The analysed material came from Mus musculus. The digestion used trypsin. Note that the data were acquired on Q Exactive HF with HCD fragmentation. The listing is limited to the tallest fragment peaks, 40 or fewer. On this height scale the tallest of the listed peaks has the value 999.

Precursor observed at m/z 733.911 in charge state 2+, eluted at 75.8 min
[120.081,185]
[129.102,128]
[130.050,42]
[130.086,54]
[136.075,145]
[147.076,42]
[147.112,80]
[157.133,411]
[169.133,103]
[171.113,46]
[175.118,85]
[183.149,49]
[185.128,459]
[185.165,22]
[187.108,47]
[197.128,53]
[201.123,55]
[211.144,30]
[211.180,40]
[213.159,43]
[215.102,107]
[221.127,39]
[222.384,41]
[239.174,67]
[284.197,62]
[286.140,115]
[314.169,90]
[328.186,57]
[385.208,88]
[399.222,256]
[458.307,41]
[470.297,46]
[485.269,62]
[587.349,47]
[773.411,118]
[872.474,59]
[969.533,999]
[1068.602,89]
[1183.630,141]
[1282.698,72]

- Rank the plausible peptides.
  * AIVDVPVGEELLGR (confidence 0.99)

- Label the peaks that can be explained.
  - a2+, 157.133
- int VP-CO, 169.133
- int LG, 171.113
- y1+, 175.118
- b2+, 185.128
- int IV-CO, 185.165
- int VD-CO, 187.108
- int VP, 197.128
- int IV, 213.159
- int VD, 215.102
- b3+, 284.197
- int VGE, 286.140
- int VDV, 314.169
- int IVD, 328.186
- b4+, 399.222
- y4+, 458.307
- y9++, 485.269
- y5+, 587.349
- y7+, 773.411
- y8+, 872.474
- y9+, 969.533
- y10+, 1068.602
- y11+, 1183.630
- y12+, 1282.698